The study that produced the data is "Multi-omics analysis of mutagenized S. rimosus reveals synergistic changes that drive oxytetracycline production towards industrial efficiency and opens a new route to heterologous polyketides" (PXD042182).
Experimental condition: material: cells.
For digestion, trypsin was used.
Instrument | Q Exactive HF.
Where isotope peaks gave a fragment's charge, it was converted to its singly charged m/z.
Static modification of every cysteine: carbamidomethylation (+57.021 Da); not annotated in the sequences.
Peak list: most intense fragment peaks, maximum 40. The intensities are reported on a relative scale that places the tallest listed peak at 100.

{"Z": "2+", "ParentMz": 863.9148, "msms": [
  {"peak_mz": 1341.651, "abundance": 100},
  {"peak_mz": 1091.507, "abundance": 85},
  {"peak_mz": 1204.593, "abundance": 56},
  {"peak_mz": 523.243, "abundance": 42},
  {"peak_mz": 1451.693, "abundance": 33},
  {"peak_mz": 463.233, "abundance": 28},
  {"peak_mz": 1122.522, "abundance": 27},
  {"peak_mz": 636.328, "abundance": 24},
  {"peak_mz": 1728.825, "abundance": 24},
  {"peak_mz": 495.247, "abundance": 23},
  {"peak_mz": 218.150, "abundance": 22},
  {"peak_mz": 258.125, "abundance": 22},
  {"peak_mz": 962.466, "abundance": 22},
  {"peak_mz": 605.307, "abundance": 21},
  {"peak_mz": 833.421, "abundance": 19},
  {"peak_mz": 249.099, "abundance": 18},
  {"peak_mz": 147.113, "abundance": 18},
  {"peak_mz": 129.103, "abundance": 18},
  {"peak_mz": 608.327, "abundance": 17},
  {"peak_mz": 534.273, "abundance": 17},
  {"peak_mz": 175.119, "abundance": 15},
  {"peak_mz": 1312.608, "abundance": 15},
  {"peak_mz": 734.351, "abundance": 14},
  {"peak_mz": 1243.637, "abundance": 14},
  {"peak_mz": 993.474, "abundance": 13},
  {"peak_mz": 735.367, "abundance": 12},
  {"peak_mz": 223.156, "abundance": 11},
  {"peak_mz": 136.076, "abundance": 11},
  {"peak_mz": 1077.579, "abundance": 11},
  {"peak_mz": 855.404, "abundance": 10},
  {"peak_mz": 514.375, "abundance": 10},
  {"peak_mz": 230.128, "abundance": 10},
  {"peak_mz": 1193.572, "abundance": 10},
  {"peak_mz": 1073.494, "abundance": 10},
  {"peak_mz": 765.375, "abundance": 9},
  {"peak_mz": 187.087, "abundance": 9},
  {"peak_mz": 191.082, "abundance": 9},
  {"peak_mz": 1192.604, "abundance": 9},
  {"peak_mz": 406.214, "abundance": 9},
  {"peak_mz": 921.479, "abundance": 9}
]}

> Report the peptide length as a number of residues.
The peptide is 16 residues long.

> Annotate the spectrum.
147.113 [y1]; 218.150 [y2]; 406.214 [y4]; 463.233 [y5]; 534.273 [y6]; 605.307 [y7]; 734.351 [y8]; 833.421 [y9]; 962.466 [y10]; 1091.507 [y11]; 1204.593 [y12]; 1341.651 [y13]; 735.367 [y14^2]; 258.125 [b2]; 523.243 [b4]; 636.328 [b5]; 765.375 [b6]; 993.474 [b8]; 1122.522 [b9]; 1193.572 [b10]; 129.103 [y1-18]; 1073.494 [y11-18]; 1451.693 [y14-18]; 230.128 [a2]; 495.247 [a4]; 855.404 [precursor-17^2]

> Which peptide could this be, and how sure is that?
AWQHIEEVEAAGGMAK
Match confidence: 0.99

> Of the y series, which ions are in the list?
y1, y2, y4, y5, y6, y7, y8, y9, y10, y11, y12, y13 and y14.

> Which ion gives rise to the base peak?
m/z 1341.651 is due to y13, that is, the last 13 residues (HIEEVEAAGGMAK), charge 1+.

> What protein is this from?
methylmalonyl-CoA mutase (mutB, A0ABY3YUR5), residues 431 to 446.